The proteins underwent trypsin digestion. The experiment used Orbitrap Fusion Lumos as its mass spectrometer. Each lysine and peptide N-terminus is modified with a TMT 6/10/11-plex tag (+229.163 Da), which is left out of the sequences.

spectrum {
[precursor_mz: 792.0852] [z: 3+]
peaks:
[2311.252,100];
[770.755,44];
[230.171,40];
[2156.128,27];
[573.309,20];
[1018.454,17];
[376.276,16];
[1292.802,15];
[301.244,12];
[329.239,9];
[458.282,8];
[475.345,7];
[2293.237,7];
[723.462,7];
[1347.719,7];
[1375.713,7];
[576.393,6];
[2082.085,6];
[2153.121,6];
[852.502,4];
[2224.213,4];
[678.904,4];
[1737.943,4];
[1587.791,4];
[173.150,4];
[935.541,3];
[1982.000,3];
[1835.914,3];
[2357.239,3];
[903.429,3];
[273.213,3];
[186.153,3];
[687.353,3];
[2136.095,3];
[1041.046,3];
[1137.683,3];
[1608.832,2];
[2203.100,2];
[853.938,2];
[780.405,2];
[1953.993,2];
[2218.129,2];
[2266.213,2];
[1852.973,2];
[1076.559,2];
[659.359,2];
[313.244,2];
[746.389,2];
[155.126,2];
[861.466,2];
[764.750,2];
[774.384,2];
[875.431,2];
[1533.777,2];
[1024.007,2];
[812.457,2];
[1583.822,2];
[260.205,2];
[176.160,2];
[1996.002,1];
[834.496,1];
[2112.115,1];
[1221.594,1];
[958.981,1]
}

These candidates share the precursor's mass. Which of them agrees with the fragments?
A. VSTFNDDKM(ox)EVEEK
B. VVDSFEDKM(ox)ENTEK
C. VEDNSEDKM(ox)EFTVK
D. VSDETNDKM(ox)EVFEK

C, peptide VEDNSEDKM(ox)EFTVK. Matched ions (b and y): 2 for A, 2 for B, 15 for C and 4 for D.

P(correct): 0.99
Assignments: [(376.276, "y1"), (475.345, "y2"), (576.393, "y3"), (723.462, "y4"), (852.502, "y5"), (678.904, "y7^2"), (958.981, "y12^2"), (329.239, "b1"), (458.282, "b2"), (573.309, "b3"), (687.353, "b4"), (774.384, "b5"), (903.429, "b6"), (1018.454, "b7"), (1375.713, "b8"), (834.496, "y5-H2O"), (935.541, "y6-CH4SO"), (1292.802, "y7-CH4SO"), (1737.943, "y11-CH4SO"), (1852.973, "y12-CH4SO"), (1587.791, "b10-CH4SO"), (1835.914, "b12-CH4SO"), (301.244, "a1"), (659.359, "a4"), (746.389, "a5"), (875.431, "a6"), (1347.719, "a8"), (770.755, "precursor-CH4SO^3"), (230.171, "tag ion")]